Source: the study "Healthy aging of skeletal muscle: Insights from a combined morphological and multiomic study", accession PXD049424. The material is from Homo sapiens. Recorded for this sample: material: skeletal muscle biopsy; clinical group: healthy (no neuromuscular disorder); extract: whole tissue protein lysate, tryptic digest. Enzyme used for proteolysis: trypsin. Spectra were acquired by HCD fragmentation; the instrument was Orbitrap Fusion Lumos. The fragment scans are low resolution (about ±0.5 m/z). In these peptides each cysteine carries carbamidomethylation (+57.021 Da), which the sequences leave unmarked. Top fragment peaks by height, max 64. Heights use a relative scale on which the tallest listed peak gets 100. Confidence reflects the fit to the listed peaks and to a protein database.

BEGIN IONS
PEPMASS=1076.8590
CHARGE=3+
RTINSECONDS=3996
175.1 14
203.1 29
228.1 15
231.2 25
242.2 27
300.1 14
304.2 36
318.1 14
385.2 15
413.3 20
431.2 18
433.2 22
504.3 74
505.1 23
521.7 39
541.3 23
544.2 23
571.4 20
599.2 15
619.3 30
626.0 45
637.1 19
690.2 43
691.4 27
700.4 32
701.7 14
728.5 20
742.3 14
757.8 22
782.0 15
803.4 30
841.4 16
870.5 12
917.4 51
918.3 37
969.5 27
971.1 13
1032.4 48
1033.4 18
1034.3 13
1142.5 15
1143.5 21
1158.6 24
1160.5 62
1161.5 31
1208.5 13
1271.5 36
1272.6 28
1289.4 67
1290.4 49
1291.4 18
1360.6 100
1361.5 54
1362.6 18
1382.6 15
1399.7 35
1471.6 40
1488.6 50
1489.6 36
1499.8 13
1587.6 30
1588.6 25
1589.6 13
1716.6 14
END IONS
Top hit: MVSLLQEKNDLQLQVQ[Deamidated]AEQDNLADAEER, possible, 45% or MVSLLQEKNDLQLQ[Deamidated]VQAEQDNLADAEER, unlikely, 20% or MVSLLQEKNDLQLQVQAEQ[Deamidated]DNLADAEER, unlikely, 10% or MVSLLQEKNDLQLQVQAEQDNLADAEER as its M+1 isotope, unlikely, 5%
Source protein: Myosin-7 (MYH7, P12883) | Residues: 877-904 | Species: Homo sapiens | Measured neutral mass: 3227.555 Da
Matched peaks for the leading candidate: [(175.1, "y1"), (203.1, "a2"), (231.2, "b2"), (300.1, "b3-H2O"), (304.2, "y2"), (318.1, "b3"), (413.3, "b4-H2O"), (431.2, "b4"), (433.2, "y3"), (504.3, "y4"), (544.2, "b5"), (619.3, "y5"), (690.2, "y6"), (700.4, "b12++"), (803.4, "y7"), (870.5, "b15++"), (917.4, "y8"), (918.3, "y8 iso1"), (1032.4, "y9"), (1033.4, "y9 iso1"), (1142.5, "y10-H2O"), (1143.5, "y10-NH3"), (1158.6, "b10"), (1160.5, "y10"), (1161.5, "y10 iso1"), (1271.5, "b11 or y11-H2O"), (1289.4, "y11"), (1290.4, "y11 iso1"), (1360.6, "y12"), (1361.5, "y12 iso1"), (1382.6, "b12-NH3"), (1399.7, "b12 or y24++"), (1471.6, "y13-H2O"), (1489.6, "y13"), (1499.8, "y26++"), (1716.6, "y15")]